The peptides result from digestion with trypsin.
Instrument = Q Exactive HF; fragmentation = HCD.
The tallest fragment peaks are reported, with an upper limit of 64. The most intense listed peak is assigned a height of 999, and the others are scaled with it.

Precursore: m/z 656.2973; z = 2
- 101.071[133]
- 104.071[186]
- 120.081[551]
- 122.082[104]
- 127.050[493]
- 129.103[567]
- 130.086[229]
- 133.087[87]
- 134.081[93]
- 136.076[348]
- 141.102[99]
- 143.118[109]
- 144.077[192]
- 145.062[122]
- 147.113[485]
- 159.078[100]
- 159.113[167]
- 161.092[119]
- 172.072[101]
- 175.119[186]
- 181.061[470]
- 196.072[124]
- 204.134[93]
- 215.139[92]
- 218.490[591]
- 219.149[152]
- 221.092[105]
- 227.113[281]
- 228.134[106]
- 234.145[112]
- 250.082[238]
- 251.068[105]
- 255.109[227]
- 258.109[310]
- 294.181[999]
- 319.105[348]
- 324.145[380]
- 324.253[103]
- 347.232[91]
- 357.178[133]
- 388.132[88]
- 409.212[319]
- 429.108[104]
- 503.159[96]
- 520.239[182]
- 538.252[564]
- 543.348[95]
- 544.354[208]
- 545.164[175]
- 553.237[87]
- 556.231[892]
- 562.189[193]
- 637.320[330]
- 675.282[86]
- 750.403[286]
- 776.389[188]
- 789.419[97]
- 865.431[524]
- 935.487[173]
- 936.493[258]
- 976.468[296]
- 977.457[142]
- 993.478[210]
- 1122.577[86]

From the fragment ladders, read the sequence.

Precursor: m/z 656.2973; charge: 2+; neutral mass: 1310.580 Da.

y-ion ladder, read starting at the C-terminus, from H2O plus a proton (19.018):
y1 147.113: +128.095 = K
y2 294.181: +147.068 = F
y3 409.212: +115.031 = D
y4 538.252: +129.040 = E
y5 637.320: +99.068 = V
y6 750.403: +113.083 = L/I
y7 865.431: +115.028 = D
y8 993.478: +128.047 = Q
Going from the last y ion to the whole peptide (MH+): 318.11 = an unresolved gap

b series, N-terminal end first, starting from the mass of a proton (1.007):
b1 172.072: +171.065 = N with the terminal +57.02
b2 319.105: +147.033 = M(+15.99)
b4 562.189: +243.084 = possibly D + Q, or E + N, or G + W
b5 675.282: +113.093 = L/I

[+57.0215]-NM[+15.9949]QDLVEDFK matches; calculated mass 1310.581 Da. The mass differences alone cannot distinguish L from I.

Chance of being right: 90%
What each peak is:
147.113  y1 +K
294.181  y2 +F
409.212  y3 +D
538.252  y4 +E
637.320  y5 +V
750.403  y6 +L
865.431  y7 +D
993.478  y8 +Q
172.072  b1 +[+57.0215]-N
319.105  b2 +M[+15.9949]
562.189  b4 +QD
675.282  b5 +L
129.103  y1-H2O
130.086  y1-NH3
520.239  y4-H2O
976.468  y8-NH3
255.109  b2-CH4SO
545.164  b4-NH3
144.077  a1
357.178  internal QDL
101.071  Q immonium
120.081  F immonium